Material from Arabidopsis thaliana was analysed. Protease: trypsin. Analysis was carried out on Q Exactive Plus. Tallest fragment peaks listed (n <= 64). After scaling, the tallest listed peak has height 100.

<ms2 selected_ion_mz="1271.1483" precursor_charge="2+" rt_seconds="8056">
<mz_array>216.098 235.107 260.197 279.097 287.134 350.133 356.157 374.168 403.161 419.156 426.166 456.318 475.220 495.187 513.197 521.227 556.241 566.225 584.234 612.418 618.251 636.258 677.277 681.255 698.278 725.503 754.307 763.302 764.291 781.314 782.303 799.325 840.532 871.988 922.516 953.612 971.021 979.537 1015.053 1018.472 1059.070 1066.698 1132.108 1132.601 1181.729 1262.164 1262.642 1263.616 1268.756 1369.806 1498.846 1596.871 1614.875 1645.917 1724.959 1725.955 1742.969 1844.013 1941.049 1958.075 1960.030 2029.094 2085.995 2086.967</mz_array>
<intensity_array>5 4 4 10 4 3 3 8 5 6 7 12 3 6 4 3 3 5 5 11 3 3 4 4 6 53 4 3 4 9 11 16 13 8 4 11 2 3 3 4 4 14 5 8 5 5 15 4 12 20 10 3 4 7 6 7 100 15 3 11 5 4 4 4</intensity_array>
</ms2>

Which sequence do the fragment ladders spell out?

Given a precursor m/z of 1271.1483 and a charge of 2+, the neutral mass equals 2540.282 Da.

y ions in order from the C-terminus, measured from water plus a proton (19.018):
y2 260.197: +241.179 = possibly K + L/I (order not shown)
y4 456.318: +196.121 = possibly P + V (order not shown)
y5 612.418: +156.100 = R
y6 725.503: +113.085 = L/I
y7 840.532: +115.029 = D
y8 953.612: +113.080 = L/I
y9 1066.698: +113.086 = L/I
y10 1181.729: +115.031 = D
y11 1268.756: +87.027 = S
y12 1369.806: +101.050 = T
y13 1498.846: +129.040 = E
y14 1645.917: +147.071 = F
y15 1742.969: +97.052 = P
y16 1844.013: +101.044 = T
y18 2029.094: +185.081 = possibly A + N, or G + Q (order not shown)
Beyond the last y ion, up to the whole peptide (MH+): 512.20 = an open gap

b ions: N-terminus first, starting mass one proton (1.007):
b2 279.097: +278.090 = possibly D + Y, or F + M, or M + M(+15.99) (order not shown)
b3 426.166: +147.069 = F
b4 513.197: +87.031 = S
b5 584.234: +71.037 = A
b6 698.278: +114.044 = N
b7 799.325: +101.047 = T

From these steps alone: [278.090]FSANTPFETSDLLDLR[196.121][241.179]. Any L could be I.

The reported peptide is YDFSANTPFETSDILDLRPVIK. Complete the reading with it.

278.090 Da is YD, whose residues add up to 278.090.
196.121 Da is PV, whose residues add up to 196.121.
241.179 Da is IK, whose residues add up to 241.179.
Peptide mass: 2540.280 Da (calculated).

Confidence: firm
Ion assignments:
- NT internal, 216.098
- FS internal, 235.107
- y(2), 260.197
- b(2), 279.097
- ANT internal, 287.134
- DFS internal, 350.133
- PFE-H2O internal, 356.157
- PFE internal, 374.168
- b(3), 426.166
- y(4), 456.318
- TPFE internal, 475.220
- b(4)-H2O, 495.187
- b(4), 513.197
- a(5), 556.241
- b(5)-H2O, 566.225
- b(5), 584.234
- y(5), 612.418
- PFETSD internal, 677.277
- b(6)-NH3, 681.255
- b(6), 698.278
- y(6), 725.503
- b(7)-H2O, 781.314
- b(7)-NH3, 782.303
- b(7), 799.325
- y(7), 840.532
- y(15)²⁺, 871.988
- y(16)²⁺, 922.516
- y(8), 953.612
- y(17)-NH3²⁺, 971.021
- y(17)²⁺, 979.537
- y(18)²⁺, 1015.053
- y(9), 1066.698
- y(20)²⁺, 1132.108
- y(20)²⁺ 13C, 1132.601
- y(10), 1181.729
- precursor-NH3²⁺, 1262.642
- y(11), 1268.756
- y(12), 1369.806
- y(13), 1498.846
- y(14), 1645.917
- y(15)-H2O, 1724.959
- y(15)-NH3, 1725.955
- y(15), 1742.969
- y(16), 1844.013
- y(18), 2029.094